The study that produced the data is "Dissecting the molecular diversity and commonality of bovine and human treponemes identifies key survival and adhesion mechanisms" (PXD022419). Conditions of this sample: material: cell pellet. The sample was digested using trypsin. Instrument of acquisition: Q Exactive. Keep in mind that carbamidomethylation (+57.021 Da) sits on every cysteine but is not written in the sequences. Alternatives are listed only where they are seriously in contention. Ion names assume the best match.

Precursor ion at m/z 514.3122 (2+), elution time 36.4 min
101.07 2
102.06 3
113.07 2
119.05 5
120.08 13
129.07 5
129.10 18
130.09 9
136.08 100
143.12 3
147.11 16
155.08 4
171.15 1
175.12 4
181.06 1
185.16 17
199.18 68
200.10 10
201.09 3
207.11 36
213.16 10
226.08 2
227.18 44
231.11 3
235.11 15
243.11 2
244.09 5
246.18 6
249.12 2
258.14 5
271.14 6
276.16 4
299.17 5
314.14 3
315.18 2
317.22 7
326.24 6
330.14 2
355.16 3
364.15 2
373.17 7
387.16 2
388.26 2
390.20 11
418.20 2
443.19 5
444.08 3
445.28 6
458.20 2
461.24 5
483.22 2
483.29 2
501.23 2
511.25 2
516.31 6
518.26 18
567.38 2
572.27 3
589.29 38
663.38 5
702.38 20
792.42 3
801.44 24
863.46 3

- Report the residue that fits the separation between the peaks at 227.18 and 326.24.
  The spacing comes out at 99.06. That corresponds to valine (V), residue mass 99.07.

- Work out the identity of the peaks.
  y1	147.11
y2	276.16
y3	390.20
y4	461.24
y5	518.26
y6	589.29
y7	702.38
y8	801.44
b2	227.18
b3	326.24
b6	567.38
y1-H2O	129.10
y1-NH3	130.09
y2-H2O	258.14
y3-NH3	373.17
y5-NH3	501.23
y6-NH3	572.27
a2	199.18
int. AG-CO	101.07
int. AG	129.07
int. IV-CO	185.16
int. AGA	200.10
int. IV	213.16
int. NE-H2O	226.08
int. GAN	243.11
int. NE	244.09
int. AGAN	314.14
Imm-E	102.06

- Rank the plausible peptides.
  IIVIAGANEK 99%
Probably mixed in: YAEFAGAAVK/2 at m/z 513.77, with b2 235.11, y2 246.18, y3 317.22, b3 364.15, y4 388.26, y5 445.28, y6 516.31, y7 663.38, y8 792.42, y9 863.46